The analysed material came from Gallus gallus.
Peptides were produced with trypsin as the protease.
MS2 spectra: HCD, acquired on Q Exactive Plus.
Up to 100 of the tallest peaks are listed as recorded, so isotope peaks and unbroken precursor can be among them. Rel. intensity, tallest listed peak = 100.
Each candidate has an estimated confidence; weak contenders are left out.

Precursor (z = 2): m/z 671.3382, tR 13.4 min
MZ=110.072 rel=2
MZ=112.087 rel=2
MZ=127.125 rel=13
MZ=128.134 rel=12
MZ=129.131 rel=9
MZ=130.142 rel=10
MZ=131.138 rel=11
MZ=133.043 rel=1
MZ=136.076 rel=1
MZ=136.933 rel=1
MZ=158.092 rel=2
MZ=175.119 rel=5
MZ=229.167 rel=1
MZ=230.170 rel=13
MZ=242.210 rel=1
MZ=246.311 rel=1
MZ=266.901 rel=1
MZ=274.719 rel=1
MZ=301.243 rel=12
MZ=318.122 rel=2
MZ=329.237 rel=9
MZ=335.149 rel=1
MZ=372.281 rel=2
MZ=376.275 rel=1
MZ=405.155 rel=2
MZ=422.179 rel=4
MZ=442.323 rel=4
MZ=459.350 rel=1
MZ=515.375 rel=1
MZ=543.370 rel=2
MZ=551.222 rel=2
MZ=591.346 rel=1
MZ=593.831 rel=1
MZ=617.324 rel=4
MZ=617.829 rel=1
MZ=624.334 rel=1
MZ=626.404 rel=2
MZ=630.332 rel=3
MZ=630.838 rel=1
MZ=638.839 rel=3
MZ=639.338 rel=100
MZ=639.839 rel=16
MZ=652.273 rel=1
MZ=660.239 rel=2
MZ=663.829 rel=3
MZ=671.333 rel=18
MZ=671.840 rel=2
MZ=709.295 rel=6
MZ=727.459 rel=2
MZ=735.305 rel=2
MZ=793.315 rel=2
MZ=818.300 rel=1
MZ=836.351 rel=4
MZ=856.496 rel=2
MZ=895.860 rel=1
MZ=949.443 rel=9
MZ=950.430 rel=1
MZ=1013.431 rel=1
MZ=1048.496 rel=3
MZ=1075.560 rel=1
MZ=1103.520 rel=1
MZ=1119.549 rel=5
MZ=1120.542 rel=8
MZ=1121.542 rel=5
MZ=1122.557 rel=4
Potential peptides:
#1 (tmt)-VLTM(ox)TESC(cam)R 0.99
Modified residues: a TMT 6/10/11-plex tag on the N-terminus, oxidation on M4 and carbamidomethylation on C8; Calculated monoisotopic mass: 1340.6631 Da; Precursor mass error: -0.9 ppm; Protein: 26S proteasome non-ATPase regulatory subunit 1 (PSMD1, Q5F418); Precursor neutral mass: 1340.662 Da; Order taken from the database: none
Peak annotations:
m/z 112.087: imm. R-NH3
m/z 127.125: reporter
m/z 128.134: reporter
m/z 129.131: reporter
m/z 130.142: reporter
m/z 131.138: reporter
m/z 133.043: imm. C(cam)
m/z 158.092: y1-NH3
m/z 175.119: y1
m/z 230.170: cleaved tag
m/z 301.243: a1
m/z 318.122: y2-NH3
m/z 329.237: b1
m/z 335.149: y2
m/z 405.155: y3-NH3
m/z 422.179: y3
m/z 442.323: b2
m/z 515.375: a3
m/z 543.370: b3
m/z 551.222: y4
m/z 626.404: b4-CH4SO
m/z 639.338: parent-CH4SO^2
m/z 639.839: parent-CH4SO^2 13C
m/z 652.273: y5
m/z 671.333: parent^2
m/z 671.840: parent^2 13C
m/z 735.305: y6-CH4SO
m/z 836.351: y7-CH4SO
m/z 856.496: b6-CH4SO
m/z 949.443: y8-CH4SO
m/z 1013.431: y8